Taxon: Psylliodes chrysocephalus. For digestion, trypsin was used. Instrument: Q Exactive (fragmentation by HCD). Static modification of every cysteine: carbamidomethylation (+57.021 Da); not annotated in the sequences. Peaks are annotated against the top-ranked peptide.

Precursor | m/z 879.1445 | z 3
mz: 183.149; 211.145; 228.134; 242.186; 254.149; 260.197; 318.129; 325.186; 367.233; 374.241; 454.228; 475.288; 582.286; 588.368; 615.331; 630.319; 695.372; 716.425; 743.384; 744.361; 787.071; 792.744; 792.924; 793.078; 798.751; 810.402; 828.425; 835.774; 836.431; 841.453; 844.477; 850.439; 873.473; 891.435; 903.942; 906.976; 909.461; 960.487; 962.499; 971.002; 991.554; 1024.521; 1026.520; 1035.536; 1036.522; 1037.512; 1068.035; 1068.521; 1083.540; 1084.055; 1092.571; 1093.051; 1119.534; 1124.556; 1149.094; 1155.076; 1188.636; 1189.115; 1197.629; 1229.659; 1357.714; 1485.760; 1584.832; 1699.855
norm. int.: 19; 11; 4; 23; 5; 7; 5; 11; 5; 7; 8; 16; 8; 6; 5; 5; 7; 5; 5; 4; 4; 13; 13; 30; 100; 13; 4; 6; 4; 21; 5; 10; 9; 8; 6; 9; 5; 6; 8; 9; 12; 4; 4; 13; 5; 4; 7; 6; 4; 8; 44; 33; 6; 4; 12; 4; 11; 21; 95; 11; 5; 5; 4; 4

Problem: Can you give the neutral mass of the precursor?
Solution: A neutral mass of 2634.412 Da follows from (m/z − 1.00728) × 3.

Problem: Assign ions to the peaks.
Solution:
mz,ion
183.149,PL-CO internal
211.145,PL internal
228.134,LN internal
242.186,b2+
260.197,y2+
325.186,PLN internal
374.241,y3+
454.228,PLNE internal
475.288,y4+
582.286,PLNEQ internal
588.368,y5+
615.331,y10++
695.372,b12-NH3++
716.425,y6+
743.384,y12++
792.924,y13++
798.751,y20+++
844.477,y7+
850.439,y14++
873.473,precursor-NH3+++
906.976,y15++
960.487,b16++
962.499,y16-NH3++
971.002,y16++
991.554,y8+
1024.521,b17++
1026.520,y17-H2O++
1035.536,y17++
1083.540,y18-H2O++
1084.055,y18-NH3++
1092.571,y18++
1149.094,y19++
1188.636,b20++
1189.115,y20-NH3++
1197.629,y20++
1229.659,y10+
1357.714,y11+
1485.760,y12+
1584.832,y13+
1699.855,y14+

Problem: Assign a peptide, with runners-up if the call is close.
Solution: IKPLNEQLDVQQHTFQQITNLK
Estimated confidence: 0.99